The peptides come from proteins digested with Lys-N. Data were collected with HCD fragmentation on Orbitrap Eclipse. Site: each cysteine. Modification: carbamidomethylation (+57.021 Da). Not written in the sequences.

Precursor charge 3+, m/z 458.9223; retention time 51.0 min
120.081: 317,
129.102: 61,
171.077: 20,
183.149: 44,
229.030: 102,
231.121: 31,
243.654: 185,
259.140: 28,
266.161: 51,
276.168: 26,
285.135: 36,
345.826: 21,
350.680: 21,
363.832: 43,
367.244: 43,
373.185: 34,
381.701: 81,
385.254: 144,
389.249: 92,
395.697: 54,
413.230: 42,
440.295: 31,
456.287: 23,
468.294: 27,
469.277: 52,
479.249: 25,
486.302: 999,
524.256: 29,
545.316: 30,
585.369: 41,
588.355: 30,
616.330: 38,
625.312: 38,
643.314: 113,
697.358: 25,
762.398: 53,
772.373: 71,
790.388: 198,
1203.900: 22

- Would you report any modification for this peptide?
  No reportable modification.

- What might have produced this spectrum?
  1. KHFTEFVPLRT | firm

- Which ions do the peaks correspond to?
  * 276.168 = y2
* 389.249 = y3
* 486.302 = y4
* 243.654 = y4^2+
* 585.369 = y5
* 266.161 = b2
* 413.230 = b3
* 643.314 = b5
* 790.388 = b6
* 395.697 = b6^2+
* 259.140 = y2-NH3
* 468.294 = y4-H2O
* 469.277 = y4-NH3
* 625.312 = b5-H2O
* 772.373 = b6-H2O
* 285.135 = internal HF
* 367.244 = internal PLR
* 120.081 = imm F

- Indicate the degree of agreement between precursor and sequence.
  A theoretical m/z of 458.9225 puts the error at -0.4 ppm.

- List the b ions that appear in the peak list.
  b2, b3, b5 and b6.

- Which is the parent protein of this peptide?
  V-type proton ATPase catalytic subunit A (ATP6V1A, P38606), residues 467 to 477.

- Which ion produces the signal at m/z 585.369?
  At m/z 585.369 the ion is y5, which denotes the last 5 residues (VPLRT), charge 1+.